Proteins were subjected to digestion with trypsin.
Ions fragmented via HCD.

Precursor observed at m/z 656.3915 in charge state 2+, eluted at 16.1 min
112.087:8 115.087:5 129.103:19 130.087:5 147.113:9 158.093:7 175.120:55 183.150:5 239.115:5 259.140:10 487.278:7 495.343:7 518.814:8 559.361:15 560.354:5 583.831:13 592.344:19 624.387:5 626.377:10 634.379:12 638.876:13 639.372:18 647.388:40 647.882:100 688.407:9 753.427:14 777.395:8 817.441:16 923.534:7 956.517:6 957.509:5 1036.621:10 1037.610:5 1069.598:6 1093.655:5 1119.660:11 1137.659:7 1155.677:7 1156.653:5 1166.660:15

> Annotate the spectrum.
112.087 immonium R-NH3, 158.093 y1-NH3+, 175.120 y1+, 259.140 y2-NH3+, 487.278 y8++, 495.343 b4+, 518.814 b9++, 559.361 y5+, 583.831 y10-NH3++, 592.344 y10++, 624.387 b5+, 647.388 p-H2O++, 647.882 p-NH3++, 688.407 y6+, 753.427 b6+, 817.441 y7+, 923.534 b8+, 956.517 y8-NH3+, 1036.621 b9+, 1069.598 y9-NH3+, 1119.660 b10-H2O+, 1137.659 b10+, 1166.660 y10-NH3+

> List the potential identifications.
KPLREEGLLTR
Certainty: 99%
Also possible: n/a

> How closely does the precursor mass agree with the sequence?
The calculated value is m/z 656.3908, and the resulting error is +1.1 ppm.

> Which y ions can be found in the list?
y1, y5, y6, y7, y8 and y10.

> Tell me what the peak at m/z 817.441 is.
mz=817.441; ion=y7+; description=the last 7 residues (EEGLLTR), charge 1+